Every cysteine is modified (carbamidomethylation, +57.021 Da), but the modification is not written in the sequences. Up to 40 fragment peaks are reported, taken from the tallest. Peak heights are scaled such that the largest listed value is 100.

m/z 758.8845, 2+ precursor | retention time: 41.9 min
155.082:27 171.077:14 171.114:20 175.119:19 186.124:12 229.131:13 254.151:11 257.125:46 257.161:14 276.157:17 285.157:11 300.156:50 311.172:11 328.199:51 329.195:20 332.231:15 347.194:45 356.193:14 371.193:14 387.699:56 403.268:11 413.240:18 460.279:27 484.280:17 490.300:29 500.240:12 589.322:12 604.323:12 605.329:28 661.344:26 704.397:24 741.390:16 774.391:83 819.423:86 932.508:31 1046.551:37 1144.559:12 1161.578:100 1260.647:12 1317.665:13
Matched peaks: y3 (332.231), y4 (403.268), y5 (490.300), y6 (605.329), y7 (704.397), y8 (819.423), y9 (932.508), y10 (1046.551), y11 (1161.578), y12 (1260.647), y13 (1317.665), b4 (257.125), b5 (356.193), y11-NH3 (1144.559), a4 (229.131), a5 (328.199), internal GK (186.124), internal AGK (257.161), internal GAGV (285.157)
Putative peptide: AGAGVDNIDVDSAGKK, probability 99%
Formula: C62H105N19O25
Precursor mass error: +1.0 ppm
Explained intensity: 51%
Bonds covered: 11 of 15
Precursor neutral mass: 1515.754 Da

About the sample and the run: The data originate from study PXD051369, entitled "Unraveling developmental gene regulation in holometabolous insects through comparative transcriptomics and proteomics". Sample: Bombyx mori. Sample conditions: material: whole animal; time: pupa, day 3 post-pupation; stage: pupa. The proteins had been digested by trypsin. The spectra come from Orbitrap Exploris 480, and fragmentation was by HCD.